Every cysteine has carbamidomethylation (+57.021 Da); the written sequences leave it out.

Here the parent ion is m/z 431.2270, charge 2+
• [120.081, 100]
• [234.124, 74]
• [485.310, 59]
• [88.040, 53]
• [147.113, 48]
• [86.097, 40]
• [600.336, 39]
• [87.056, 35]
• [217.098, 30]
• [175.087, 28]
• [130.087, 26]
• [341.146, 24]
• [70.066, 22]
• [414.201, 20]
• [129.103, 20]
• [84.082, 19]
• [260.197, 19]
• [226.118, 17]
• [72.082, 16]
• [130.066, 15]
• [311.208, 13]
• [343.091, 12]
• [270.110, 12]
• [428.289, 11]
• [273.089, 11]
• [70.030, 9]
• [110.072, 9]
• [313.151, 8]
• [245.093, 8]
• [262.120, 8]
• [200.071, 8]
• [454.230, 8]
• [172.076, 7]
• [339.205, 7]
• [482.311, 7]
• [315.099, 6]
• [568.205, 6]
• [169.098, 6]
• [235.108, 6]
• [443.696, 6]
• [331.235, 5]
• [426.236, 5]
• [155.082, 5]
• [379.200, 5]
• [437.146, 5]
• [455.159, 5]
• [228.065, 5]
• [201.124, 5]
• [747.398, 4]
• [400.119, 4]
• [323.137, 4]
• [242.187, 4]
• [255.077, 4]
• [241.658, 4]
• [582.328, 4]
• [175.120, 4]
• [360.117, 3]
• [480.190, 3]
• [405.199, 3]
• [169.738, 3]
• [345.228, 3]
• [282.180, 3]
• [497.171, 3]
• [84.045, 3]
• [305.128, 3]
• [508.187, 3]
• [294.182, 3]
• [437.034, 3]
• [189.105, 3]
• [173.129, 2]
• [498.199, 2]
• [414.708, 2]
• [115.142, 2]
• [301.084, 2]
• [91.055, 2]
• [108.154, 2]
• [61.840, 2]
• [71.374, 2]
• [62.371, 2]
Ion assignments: 70.07 P immonium, 84.08 K-NH3 immonium, 86.10 L/I immonium, 87.06 a1, 88.04 D immonium, 120.08 F immonium, 129.10 y1-H2O, 130.09 y1-NH3, 147.11 y1, 155.08 int GP, 169.10 int PA, 226.12 int GPA, 234.12 a2, 242.19 y2-H2O, 245.09 b2-NH3, 260.20 y2, 262.12 b2, 270.11 int DGP, 282.18 int PAI, 331.24 y3, 339.21 int GPAI, 341.15 int DGPA, 360.12 b3-NH3, 428.29 y4, 485.31 y5, 582.33 y6-H2O, 600.34 y6
Match: NFDGPAIK - 0.99
Formula: C39H60N10O12
Explained intensity: 67%
Precursor neutral mass: 860.439 Da

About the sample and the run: The origin of the sample is Fusarium graminearum. The digesting enzyme was trypsin. Which instrument? Q Exactive.